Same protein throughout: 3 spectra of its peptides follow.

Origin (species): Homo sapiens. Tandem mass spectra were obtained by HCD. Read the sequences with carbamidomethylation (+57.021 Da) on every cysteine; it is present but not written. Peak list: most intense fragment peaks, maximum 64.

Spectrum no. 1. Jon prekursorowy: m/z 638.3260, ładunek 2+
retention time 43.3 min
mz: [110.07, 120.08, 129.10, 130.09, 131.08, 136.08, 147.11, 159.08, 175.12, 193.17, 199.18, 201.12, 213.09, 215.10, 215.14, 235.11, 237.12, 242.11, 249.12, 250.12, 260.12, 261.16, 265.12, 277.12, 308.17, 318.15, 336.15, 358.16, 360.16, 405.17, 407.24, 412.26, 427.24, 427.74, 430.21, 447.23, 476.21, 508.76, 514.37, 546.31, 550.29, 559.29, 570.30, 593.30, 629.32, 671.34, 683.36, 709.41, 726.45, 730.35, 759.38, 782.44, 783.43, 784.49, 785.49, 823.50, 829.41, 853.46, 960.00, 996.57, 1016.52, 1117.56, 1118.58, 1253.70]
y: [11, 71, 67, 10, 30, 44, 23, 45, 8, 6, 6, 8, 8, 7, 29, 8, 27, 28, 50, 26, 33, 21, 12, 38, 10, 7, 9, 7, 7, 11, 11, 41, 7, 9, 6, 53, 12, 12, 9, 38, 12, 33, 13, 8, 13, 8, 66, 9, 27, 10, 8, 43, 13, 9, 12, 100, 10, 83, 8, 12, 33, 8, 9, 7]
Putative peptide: SATYAVHVWNK
Certainty: confident
Other contenders: none close
Annotated peaks:
147.11 y1
261.16 y2
447.23 y3
546.31 y4
683.36 y5
782.44 y6
853.46 y7
427.24 y7²⁺
1016.52 y8
508.76 y8²⁺
1117.56 y9
559.29 y9²⁺
159.08 b2
260.12 b3
593.30 b6
730.35 b7
829.41 b8
129.10 y1-H2O
130.09 y1-NH3
430.21 y3-NH3
550.29 y9-H2O²⁺
242.11 b3-H2O
405.17 b4-H2O
476.21 b5-H2O
131.08 a2
629.32 parent-H2O²⁺
235.11 internal-YA
237.12 internal-TY-CO
265.12 internal-TY
308.17 internal-AVH
336.15 internal-ATY
407.24 internal-AVHV
110.07 imm H
136.08 imm Y

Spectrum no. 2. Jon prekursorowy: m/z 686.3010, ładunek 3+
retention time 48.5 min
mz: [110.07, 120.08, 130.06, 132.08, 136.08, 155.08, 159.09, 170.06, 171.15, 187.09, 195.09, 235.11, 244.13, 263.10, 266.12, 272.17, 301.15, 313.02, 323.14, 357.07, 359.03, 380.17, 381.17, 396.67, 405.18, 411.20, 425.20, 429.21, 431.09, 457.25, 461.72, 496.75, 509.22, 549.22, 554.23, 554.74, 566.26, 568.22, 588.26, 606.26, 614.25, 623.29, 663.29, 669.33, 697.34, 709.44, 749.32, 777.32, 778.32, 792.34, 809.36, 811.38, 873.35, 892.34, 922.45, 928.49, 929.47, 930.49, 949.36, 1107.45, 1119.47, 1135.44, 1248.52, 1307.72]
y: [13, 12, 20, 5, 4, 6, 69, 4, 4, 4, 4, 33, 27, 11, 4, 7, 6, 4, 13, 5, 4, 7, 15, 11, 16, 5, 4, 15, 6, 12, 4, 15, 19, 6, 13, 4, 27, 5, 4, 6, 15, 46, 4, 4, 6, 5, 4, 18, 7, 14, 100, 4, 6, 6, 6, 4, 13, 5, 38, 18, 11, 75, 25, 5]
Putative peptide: DFVDHYN[+0.9840]GWIWGHQGPQ
Certainty: confident
Other contenders: none close
Annotated peaks:
244.13 y2
301.15 y3
429.21 y4
566.26 y5
623.29 y6
809.36 y7
405.18 y7²⁺
922.45 y8
461.72 y8²⁺
263.10 b2
614.25 b5
777.32 b6
892.34 b7
949.36 b8
1135.44 b9
568.22 b9²⁺
1248.52 b10
411.20 y4-H2O
606.26 y6-NH3
792.34 y7-NH3
396.67 y7-NH3²⁺
235.11 a2
1107.45 a9
155.08 internal-GP
195.09 internal-GH
266.12 internal-HQ
323.14 internal-GHQ
380.17 internal-GHQG
381.17 internal-WGH
509.22 internal-WGHQ
110.07 imm H
120.08 imm F
136.08 imm Y
159.09 imm W

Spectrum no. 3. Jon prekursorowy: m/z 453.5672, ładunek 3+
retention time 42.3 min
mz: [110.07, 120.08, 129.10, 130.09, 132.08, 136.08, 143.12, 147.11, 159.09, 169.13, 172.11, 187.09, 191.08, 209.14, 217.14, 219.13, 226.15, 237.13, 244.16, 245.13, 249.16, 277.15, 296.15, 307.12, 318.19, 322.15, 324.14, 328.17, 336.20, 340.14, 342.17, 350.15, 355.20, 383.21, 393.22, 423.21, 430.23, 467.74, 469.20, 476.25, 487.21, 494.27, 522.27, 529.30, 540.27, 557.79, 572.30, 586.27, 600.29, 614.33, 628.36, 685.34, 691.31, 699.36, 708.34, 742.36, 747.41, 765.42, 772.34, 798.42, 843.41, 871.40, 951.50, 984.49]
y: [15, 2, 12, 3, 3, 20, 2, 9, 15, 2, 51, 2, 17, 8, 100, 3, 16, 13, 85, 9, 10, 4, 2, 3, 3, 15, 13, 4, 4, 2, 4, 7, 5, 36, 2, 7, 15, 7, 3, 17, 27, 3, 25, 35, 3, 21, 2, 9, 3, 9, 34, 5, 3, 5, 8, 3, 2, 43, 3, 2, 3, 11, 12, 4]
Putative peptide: MIYWHVVGEPK
Certainty: confident
Other contenders: none close
Annotated peaks:
147.11 y1
244.16 y2
430.23 y4
529.30 y5
628.36 y6
765.42 y7
383.21 y7²⁺
951.50 y8
476.25 y8²⁺
557.79 y9²⁺
614.33 y10²⁺
245.13 b2
129.10 y1-H2O
130.09 y1-NH3
226.15 y2-H2O
355.20 y3-H2O
747.41 y7-H2O
467.74 y8-NH3²⁺
217.14 a2
209.14 internal-HV-CO
237.13 internal-HV
249.16 internal-IY-CO
277.15 internal-IY
296.15 internal-WH-CO
322.15 internal-YW-CO
324.14 internal-WH
336.20 internal-HVV
350.15 internal-YW
393.22 internal-HVVG
423.21 internal-WHV
487.21 internal-YWH
586.27 internal-YWHV
600.29 internal-IYWH
110.07 imm H
136.08 imm Y
159.09 imm W

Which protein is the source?
Lactosylceramide 4-alpha-galactosyltransferase (A4GALT, Q9NPC4).

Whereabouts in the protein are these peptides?
MIYWHVVGEPK (37-47), DFVDHYNGWIWGHQGPQ (236-252), SATYAVHVWNK (309-319).

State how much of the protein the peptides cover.
39 of its 353 residues (11%).